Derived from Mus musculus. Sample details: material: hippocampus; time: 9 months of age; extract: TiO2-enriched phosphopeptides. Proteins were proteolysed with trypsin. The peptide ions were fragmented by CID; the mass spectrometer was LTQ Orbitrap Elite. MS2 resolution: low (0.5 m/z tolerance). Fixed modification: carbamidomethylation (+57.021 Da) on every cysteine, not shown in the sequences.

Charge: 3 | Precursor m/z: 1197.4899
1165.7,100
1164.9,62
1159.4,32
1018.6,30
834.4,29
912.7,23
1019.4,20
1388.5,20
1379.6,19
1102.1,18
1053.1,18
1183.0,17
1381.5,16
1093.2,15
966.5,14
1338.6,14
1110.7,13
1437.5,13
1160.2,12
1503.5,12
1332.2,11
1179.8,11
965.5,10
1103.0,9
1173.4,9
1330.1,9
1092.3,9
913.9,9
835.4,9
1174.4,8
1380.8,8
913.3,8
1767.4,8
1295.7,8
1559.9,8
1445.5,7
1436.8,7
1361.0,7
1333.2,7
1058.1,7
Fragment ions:
  834.4 y7+
  965.5 y8+ +M
  1379.6 y12+
  912.7 y16++
  1018.6 y18++ +PD
  1102.1 y19++ +S(ph)
  1159.4 y20++ +D
  1381.5 y25++
  1445.5 y26++ +E
  1503.5 y27++ +D
  1767.4 y32++
  1388.5 b14+
  1053.1 y19-H3PO4++
  1093.2 y19-H2O++
  1110.7 y20-H3PO4++
  1332.2 y25-H3PO4++
  1436.8 y26-H2O++
  913.3 b18-H3PO4++
  1330.1 b26-H3PO4++
  1164.9 parent-H3PO4+++
Best candidate: GPSSQEDESGGLEDS(ph)PDRGACSTPEMPQFESVK (prob. 0.85)
PTMs: phosphorylation on S15
Error: -0.5 ppm
Backbone bonds with an ion: 11 of 32
Protein: Band 4.1-like protein 1 (Epb41l1, Q9Z2H5)
Taxon: Mus musculus
Observed mass: 3589.448 Da